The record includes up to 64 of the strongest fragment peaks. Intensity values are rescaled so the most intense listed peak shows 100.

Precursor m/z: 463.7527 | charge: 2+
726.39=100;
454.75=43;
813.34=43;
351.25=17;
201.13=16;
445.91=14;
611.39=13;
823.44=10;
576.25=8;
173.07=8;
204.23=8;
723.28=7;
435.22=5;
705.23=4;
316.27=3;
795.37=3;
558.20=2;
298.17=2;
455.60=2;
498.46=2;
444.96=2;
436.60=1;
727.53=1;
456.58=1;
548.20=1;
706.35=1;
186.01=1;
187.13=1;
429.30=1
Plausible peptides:
* LSDFLFGK (prob. 99%)
PTMs: none; Elemental formula: C45H67N9O12; Precursor error: -0.1 ppm; Intensity explained: 89%; Backbone bonds with an ion: 5 of 7; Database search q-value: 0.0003; Order taken from the database: F4-L5, G7-K8
Marked peaks:
ion	m/z
a2	173.07
b2	201.13
y2	204.23
b3-H2O	298.17
b3	316.27
y3	351.25
a4	435.22
parent-H2O^2	454.75
b5-H2O	558.20
b5	576.25
y5	611.39
b6-H2O	705.23
b6-H2O isotope	706.35
b6	723.28
y6	726.39
y6 isotope	727.53
y7-H2O	795.37
y7	813.34

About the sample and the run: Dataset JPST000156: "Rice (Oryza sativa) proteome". Source species: Oryza sativa. Sample details: material: undifferentiated cultured cells; extract: tryptic digest. Digested with trypsin. Acquisition instrument: LTQ Orbitrap. Fragment masses are of low resolution, good to about 0.5 m/z.